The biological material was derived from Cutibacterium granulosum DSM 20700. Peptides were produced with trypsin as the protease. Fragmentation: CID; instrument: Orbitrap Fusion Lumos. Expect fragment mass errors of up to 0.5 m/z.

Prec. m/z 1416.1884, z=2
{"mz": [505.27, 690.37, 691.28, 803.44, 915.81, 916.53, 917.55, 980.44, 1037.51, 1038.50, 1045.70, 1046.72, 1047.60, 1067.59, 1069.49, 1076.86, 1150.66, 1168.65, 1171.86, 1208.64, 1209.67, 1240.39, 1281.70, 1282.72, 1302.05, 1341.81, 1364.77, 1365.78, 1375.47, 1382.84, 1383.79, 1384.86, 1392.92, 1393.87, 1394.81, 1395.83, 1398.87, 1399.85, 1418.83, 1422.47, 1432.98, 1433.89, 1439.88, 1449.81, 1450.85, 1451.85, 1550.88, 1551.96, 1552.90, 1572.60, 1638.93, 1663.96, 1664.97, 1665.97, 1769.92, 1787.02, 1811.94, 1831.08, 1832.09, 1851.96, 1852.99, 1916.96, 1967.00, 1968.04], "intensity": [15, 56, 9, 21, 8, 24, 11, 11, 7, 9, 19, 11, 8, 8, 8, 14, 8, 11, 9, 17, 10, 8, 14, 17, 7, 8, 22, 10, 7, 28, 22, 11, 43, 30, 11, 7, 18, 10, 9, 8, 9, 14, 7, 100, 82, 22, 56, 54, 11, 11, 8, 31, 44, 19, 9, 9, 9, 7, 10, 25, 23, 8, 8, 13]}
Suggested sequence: YVVTDVTSDGMLTGPSYELLGQVC[Carbamidomethyl]AR
Assignment confidence: 99%
Elemental formula: C122H195N31O42S2; Error: +3.7 ppm; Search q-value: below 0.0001; Protein match: 1-(5-phosphoribosyl)-5-[(5-phosphoribosylamino)methylideneamino] imidazole-4-carboxamide isomerase (hisA, U1FEH9)
Peaks accounted for: 505.27 -> y4, 690.37 -> y6, 803.44 -> y7, 916.53 -> y8, 1045.70 -> y9, 1208.64 -> y10, 1392.92 -> y12, 1449.81 -> y13, 1550.88 -> y14, 1663.96 -> y15, 1851.96 -> y17, 1967.00 -> y18, 980.44 -> b9, 1037.51 -> b10, 1168.65 -> b11, 1281.70 -> b12, 1382.84 -> b13, 1439.88 -> b14, 1787.02 -> b17, 1150.66 -> b11-H2O, 1364.77 -> b13-H2O, 691.28 -> y6 13C, 917.55 -> y8 13C, 1046.72 -> y9 13C, 1209.67 -> y10 13C, 1365.78 -> b13-H2O 13C, 1383.79 -> b13 13C, 1393.87 -> y12 13C, 1450.85 -> y13 13C, 1551.96 -> y14 13C, 1852.99 -> y17 13C